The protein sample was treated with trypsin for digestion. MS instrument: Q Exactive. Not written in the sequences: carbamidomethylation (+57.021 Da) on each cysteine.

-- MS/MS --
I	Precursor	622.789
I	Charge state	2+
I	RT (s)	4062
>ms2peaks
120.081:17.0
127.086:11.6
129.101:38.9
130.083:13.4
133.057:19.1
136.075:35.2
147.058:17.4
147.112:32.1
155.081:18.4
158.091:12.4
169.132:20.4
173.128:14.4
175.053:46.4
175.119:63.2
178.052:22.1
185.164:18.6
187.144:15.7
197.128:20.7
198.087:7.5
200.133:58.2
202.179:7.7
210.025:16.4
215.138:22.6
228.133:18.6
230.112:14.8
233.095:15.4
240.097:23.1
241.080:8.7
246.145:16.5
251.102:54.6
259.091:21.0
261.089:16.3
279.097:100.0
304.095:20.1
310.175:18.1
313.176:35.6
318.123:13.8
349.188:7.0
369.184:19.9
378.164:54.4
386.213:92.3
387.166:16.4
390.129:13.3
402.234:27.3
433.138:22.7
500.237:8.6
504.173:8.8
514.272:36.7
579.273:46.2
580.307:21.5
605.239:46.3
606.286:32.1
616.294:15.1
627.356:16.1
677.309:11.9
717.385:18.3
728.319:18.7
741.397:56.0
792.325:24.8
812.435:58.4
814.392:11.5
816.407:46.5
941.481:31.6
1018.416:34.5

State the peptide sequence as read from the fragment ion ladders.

The precursor has m/z 622.789 and charge 2+, which gives a neutral mass of 1243.563 Da.

y ladder from the C-terminus, baseline water + proton = 19.018:
y1 175.119: +156.101 = R
y3 386.213: +211.094 = a gap (could be N + P, in either order)
y4 514.272: +128.059 = Q
y5 627.356: +113.084 = L/I
y6 741.397: +114.041 = N
y7 812.435: +71.038 = A
y8 941.481: +129.046 = E
Subtract the last y ion from the whole peptide (MH+): 303.09 = unidentified residues

Series: b; read from: N-terminus; start: a proton (1.007):
b ion 175.053: +174.046 = perhaps S + S
b ion 304.095: +129.042 = E
b ion 433.138: +129.043 = E
b ion 504.173: +71.035 = A

From these steps alone: <174.046>EEANLQ<211.094>R. I and L are not distinguished.

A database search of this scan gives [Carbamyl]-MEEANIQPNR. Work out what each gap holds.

174.046: [Carbamyl]-M, 174.046 by calculation
211.094: PN, 211.096 by calculation
Whole peptide: calculated 1243.562 Da, measured 1243.563.

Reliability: very likely
Annotation:
175.119: y1
386.213: y3
514.272: y4
627.356: y5
741.397: y6
812.435: y7
941.481: y8
175.053: b1
304.095: b2
433.138: b3
504.173: b4
158.091: y1-NH3
369.184: y3-NH3
147.058: a1